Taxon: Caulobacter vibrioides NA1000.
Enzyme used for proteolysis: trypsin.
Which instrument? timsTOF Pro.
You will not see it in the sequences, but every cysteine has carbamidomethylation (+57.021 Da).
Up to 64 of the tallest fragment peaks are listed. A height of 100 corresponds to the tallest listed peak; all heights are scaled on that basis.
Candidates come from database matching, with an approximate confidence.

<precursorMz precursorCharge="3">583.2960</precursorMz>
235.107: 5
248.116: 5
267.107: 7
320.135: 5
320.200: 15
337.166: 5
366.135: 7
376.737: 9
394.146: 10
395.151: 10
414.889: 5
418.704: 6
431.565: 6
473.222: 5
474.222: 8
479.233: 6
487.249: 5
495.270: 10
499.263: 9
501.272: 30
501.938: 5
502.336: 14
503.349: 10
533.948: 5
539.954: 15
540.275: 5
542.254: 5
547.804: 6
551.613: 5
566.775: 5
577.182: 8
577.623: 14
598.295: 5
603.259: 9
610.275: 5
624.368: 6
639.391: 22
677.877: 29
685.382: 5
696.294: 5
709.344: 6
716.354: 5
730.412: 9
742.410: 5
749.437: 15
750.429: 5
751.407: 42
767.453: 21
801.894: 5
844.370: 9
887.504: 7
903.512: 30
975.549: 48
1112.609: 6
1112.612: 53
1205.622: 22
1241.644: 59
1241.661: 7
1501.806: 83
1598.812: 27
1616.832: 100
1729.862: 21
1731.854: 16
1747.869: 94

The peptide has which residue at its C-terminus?
R (arginine).

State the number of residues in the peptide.
14 residues long.

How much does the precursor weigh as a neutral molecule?
1746.866 Da, obtained as 3 × (m/z − 1.00728).

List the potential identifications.
MDFLEHAHQHTLIR (confident)

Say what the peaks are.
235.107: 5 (?)
248.116: 5 (?)
267.107: 7 (internal-EH)
320.135: 5 (?)
320.200: 15 (y5 2+)
337.166: 5 (?)
366.135: 7 (?)
376.737: 9 (?)
394.146: 10 (b3)
395.151: 10 (?)
414.889: 5 (?)
418.704: 6 (?)
431.565: 6 (?)
473.222: 5 (?)
474.222: 8 (internal-HAHQ)
479.233: 6 (?)
487.249: 5 (?)
495.270: 10 (?)
499.263: 9 (?)
501.272: 30 (y12 3+)
501.938: 5 (?)
502.336: 14 (y4)
503.349: 10 (?)
533.948: 5 (?)
539.954: 15 (?)
540.275: 5 (?)
542.254: 5 (?)
547.804: 6 (y9-H2O 2+)
551.613: 5 (?)
566.775: 5 (?)
577.182: 8 (?)
577.623: 14 (parent-NH3 3+)
598.295: 5 (?)
603.259: 9 (?)
610.275: 5 (?)
624.368: 6 (?)
639.391: 22 (y5)
677.877: 29 (y11 2+)
685.382: 5 (?)
696.294: 5 (?)
709.344: 6 (?)
716.354: 5 (?)
730.412: 9 (?)
742.410: 5 (?)
749.437: 15 (y6-H2O)
750.429: 5 (y6-NH3)
751.407: 42 (y12 2+)
767.453: 21 (y6)
801.894: 5 (?)
844.370: 9 (b7)
887.504: 7 (?)
903.512: 30 (?)
975.549: 48 (y8)
1112.609: 6 (y9)
1112.612: 53 (?)
1205.622: 22 (?)
1241.644: 59 (y10)
1241.661: 7 (?)
1501.806: 83 (y12)
1598.812: 27 (y13-H2O)
1616.832: 100 (y13)
1729.862: 21 (?)
1731.854: 16 (?)
1747.869: 94 (parent)